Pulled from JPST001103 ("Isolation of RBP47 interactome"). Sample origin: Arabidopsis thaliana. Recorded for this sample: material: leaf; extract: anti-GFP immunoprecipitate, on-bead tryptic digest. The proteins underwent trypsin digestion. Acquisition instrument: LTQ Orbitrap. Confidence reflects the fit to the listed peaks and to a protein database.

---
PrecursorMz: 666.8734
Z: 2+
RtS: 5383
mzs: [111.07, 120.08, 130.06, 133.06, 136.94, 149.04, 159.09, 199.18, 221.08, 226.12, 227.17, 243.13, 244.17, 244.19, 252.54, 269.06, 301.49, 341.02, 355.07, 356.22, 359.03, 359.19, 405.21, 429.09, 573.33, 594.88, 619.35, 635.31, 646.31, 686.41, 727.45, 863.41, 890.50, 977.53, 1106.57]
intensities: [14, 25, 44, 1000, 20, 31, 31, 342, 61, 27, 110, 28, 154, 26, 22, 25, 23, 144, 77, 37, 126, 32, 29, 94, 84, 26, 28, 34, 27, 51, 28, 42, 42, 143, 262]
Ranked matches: {"LIESGFILTDPK": "weak", "LIESGFLLTDPK": "weak"}
These differ only by I and L, which have the same mass.
Observed mass: 1331.732 Da
Labelled peaks (best match): 120.08: Imm-F; 199.18: a(2)+; 227.17: b(2)+; 244.17: y(2)+; 356.22: b(3)+; 359.19: y(3)+; 573.33: y(5)+; 686.41: y(6)+; 890.50: y(8)+; 977.53: y(9)+; 1106.57: y(10)+